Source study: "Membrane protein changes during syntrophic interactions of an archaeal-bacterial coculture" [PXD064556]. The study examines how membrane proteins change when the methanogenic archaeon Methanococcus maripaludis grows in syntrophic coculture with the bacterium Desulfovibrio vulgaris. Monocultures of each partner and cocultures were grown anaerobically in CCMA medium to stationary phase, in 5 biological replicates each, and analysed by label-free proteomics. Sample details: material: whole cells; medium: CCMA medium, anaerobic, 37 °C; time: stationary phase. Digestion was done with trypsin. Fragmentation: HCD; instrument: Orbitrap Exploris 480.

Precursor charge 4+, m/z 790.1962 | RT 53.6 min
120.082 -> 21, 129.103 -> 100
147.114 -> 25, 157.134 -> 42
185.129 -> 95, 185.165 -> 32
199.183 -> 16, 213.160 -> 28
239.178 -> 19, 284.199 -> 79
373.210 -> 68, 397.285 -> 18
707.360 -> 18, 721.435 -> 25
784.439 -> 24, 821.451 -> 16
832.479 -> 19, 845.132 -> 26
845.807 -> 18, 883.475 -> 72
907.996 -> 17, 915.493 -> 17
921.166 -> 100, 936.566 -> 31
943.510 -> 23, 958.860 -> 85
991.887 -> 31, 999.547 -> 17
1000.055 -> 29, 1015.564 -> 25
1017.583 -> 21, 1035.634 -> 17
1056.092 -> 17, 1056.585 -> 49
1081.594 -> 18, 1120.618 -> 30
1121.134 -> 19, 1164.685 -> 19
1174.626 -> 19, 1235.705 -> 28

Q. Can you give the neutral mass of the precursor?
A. Applying (m/z − 1.00728) × 4 yields 3156.756 Da.

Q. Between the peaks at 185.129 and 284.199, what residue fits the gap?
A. gap=99.070; residue=valine (V); residue mass=99.068

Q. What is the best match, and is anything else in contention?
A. LAVLIDADNAKADAISDLLAEVSKFGVATVK
P(correct): 99%

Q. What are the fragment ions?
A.
- y(1) +K, 147.114
- y(7), 721.435
- y(9) +SK, 936.566
- y(10) +V, 1035.634
- y(11) +E, 1164.685
- y(12) +A, 1235.705
- y(16)++, 832.479
- y(20)++, 1017.583
- y(24)+++, 821.451
- y(25)+++ +A, 845.132
- y(26)+++ +D, 883.475
- y(27)+++ +I, 921.166
- y(28)+++ +L, 958.860
- y(29)+++ +V, 991.887
- y(30)+++ +A, 1015.564
- b(2) +LA, 185.129
- b(3) +V, 284.199
- b(4) +L, 397.285
- y(1)-H2O, 129.103
- a(2), 157.134
- internal-VL-CO, 185.165
- internal-VL, 213.160
- immonium F, 120.082

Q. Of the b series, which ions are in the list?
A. b2, b3 and b4.

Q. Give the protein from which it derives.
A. HTH OST-type domain-containing protein (DVU_0091, Q72FX2, Nitratidesulfovibrio vulgaris), residues 3 to 33.

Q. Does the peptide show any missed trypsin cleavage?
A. Count: 2. Location: after K11 and K24.